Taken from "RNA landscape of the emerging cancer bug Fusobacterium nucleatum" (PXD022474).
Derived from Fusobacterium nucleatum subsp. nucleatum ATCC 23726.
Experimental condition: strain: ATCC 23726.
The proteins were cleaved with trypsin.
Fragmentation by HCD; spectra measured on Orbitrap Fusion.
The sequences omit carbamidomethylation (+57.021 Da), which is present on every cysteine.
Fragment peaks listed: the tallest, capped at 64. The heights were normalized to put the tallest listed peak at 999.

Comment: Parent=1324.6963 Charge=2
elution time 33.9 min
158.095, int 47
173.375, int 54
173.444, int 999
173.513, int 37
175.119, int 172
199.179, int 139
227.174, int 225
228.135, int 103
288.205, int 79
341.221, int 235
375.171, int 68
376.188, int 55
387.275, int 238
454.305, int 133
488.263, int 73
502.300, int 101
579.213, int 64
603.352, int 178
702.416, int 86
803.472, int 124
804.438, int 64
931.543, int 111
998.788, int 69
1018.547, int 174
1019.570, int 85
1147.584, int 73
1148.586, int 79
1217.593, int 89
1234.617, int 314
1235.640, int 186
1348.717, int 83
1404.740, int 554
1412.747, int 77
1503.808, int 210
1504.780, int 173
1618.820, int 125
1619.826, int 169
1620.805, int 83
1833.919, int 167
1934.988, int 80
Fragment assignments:
y_1	175.119
y_2	288.205
y_3	387.275
y_4	502.300
y_5	603.352
y_6	702.416
y_7	803.472
y_9	1018.547
y_10	1147.584
y_11	1234.617
y_13	1404.740
y_14	1503.808
y_15	1618.820
y_17	1833.919
y_18	1934.988
b_2	227.174
b_4	454.305
y_1-NH3	158.095
y_11-NH3	1217.593
a_2	199.179
internal IN	228.135
internal LIN	341.221
internal NLM[Oxidation]	375.171
y_10 M+1	1148.586
y_15 M+1	1619.826
Top hit: ILINLM[Oxidation]TSQDVGLSESQTVTDVIR (prob. 98%)
Modifications: oxidation on M6
Elemental formula: C112H194N30O41S
Calculated monoisotopic mass: 2647.3738 Da
Mass error: +1.6 ppm
Explained intensity: 64%
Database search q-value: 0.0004
Protein: Cell division protein FtsZ (ftsZ, D5RBA6)
Protein positions: 257-280
Species: Fusobacterium nucleatum
Measured neutral mass: 2647.378 Da